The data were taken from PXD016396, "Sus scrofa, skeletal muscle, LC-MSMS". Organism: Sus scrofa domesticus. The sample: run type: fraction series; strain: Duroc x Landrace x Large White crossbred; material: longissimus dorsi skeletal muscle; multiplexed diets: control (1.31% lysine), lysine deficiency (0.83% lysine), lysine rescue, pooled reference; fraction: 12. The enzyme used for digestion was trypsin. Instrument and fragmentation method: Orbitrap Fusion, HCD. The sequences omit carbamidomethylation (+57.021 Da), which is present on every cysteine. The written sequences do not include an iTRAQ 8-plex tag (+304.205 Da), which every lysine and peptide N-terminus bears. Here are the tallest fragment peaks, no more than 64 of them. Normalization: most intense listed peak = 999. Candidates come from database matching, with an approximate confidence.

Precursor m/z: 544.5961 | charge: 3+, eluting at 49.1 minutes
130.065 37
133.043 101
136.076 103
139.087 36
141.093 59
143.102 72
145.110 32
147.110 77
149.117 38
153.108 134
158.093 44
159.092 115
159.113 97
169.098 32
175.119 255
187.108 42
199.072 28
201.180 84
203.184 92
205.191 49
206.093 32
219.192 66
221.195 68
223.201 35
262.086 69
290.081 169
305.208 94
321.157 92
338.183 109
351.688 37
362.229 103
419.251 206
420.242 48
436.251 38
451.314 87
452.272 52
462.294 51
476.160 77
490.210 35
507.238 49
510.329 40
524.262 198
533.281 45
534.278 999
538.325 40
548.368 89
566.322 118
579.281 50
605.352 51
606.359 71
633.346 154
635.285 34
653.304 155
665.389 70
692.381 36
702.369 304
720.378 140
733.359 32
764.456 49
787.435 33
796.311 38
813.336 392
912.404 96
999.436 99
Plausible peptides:
1. GGDVSVCEWYR - 99%
Chemical formula: C64[13C]7H106N19[15N]O22S
Monoisotopic mass: 1630.7716 Da
Precursor error: -3.2 ppm
Intensity explained: 62%
Backbone bonds with an ion: 8 of 10
Source protein: Cytochrome c oxidase subunit 6B1 (Q7M358)
Protein positions: 35-45
Protein's organism: Sus scrofa
Precursor neutral mass: 1630.766 Da
Order not fixed by the main ion series: G1-D3
Assignments: 534.278 b3+, 813.336 y5+, 702.369 b5-H2O+, 175.119 y1+, 524.262 y3+, 290.081 internal CE, 653.304 y4+, 633.346 b4+, 720.378 b5+, 159.092 immonium W, 338.183 y2+, 136.076 immonium Y, 133.043 immonium C(cam), 999.436 y7+, 159.113 internal VS-CO, 912.404 y6+, 321.157 y2-NH3+, 476.160 internal CEW, 262.086 internal CE-CO, 507.238 y3-NH3+, 158.093 y1-NH3+, 187.108 internal VS, 796.311 y5-NH3+, 169.098 internal VS-H2O